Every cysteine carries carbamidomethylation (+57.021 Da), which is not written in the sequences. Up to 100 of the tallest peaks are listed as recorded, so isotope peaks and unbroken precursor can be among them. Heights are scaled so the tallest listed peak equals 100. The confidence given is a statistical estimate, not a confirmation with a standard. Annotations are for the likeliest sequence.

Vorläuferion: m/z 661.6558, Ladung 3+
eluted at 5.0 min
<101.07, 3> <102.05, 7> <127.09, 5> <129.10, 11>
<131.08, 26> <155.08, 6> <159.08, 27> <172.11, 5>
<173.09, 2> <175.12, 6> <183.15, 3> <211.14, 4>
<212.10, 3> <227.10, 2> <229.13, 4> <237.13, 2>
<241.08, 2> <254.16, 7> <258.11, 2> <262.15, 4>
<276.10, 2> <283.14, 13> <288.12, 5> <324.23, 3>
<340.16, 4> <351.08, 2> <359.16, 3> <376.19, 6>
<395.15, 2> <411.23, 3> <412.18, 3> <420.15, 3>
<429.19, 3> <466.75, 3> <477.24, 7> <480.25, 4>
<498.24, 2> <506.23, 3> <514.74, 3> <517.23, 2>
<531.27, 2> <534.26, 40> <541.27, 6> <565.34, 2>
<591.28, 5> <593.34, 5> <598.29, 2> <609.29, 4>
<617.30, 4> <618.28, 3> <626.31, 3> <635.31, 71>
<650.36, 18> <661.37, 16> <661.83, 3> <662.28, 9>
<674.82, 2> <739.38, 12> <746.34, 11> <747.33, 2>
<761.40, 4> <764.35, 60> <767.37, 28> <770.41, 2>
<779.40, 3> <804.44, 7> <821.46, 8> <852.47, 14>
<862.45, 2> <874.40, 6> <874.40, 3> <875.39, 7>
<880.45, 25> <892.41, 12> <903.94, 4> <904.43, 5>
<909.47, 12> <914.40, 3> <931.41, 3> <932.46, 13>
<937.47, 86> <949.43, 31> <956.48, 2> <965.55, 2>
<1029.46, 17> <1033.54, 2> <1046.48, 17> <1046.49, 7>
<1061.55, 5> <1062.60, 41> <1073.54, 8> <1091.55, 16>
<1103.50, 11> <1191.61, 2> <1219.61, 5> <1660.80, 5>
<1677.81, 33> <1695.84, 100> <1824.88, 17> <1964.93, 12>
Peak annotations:
175.12 y1
262.15 y2
376.19 y3
477.24 y4
534.26 y5
635.31 y6
764.35 y7
892.41 y8
949.43 y9
1046.48 y10
1103.50 y11
1695.84 y16
1824.88 y17
159.08 b2
288.12 b3
541.27 b5
767.37 b7
880.45 b8
937.47 b9
1091.55 b11
1219.61 b12
674.82 b13++
359.16 y3-NH3
517.23 y5-NH3
617.30 y6-H2O
618.28 y6-NH3
746.34 y7-H2O
747.33 y7-NH3
874.40 y8-H2O
931.41 y9-H2O
1029.46 y10-NH3
514.74 y10-H2O++
1677.81 y16-H2O
903.94 y17-H2O++
904.43 y17-NH3++
862.45 b8-H2O
1073.54 b11-H2O
131.08 a2
909.47 a9
1191.61 a12
127.09 internal GP-CO
155.08 internal GP
212.10 internal GPG
227.10 internal EP
254.16 internal PR
258.11 internal QE
283.14 internal PGQ
340.16 internal GPGQ
412.18 internal PGQE
480.25 internal EPRP
650.36 internal PRPELG
101.07 immonium Q
102.05 immonium E
Proposed sequence: SAEPRPELGPGQETGTNSR
Reliability: 0.99
Chemical formula: C80H131N27O32; Precursor error: +0.1 ppm; Matched intensity: 75%; Backbone bonds with an ion: 15 of 18; Measured neutral mass: 1981.946 Da; Residues whose order the peaks leave open: S1-A2, P4-R5, P6-E7

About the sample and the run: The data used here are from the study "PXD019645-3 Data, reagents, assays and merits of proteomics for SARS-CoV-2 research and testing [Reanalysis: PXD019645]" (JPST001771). Sample details: material: cells. The peptides come from proteins digested with trypsin. Mass spectrometer used: Orbitrap Fusion Lumos.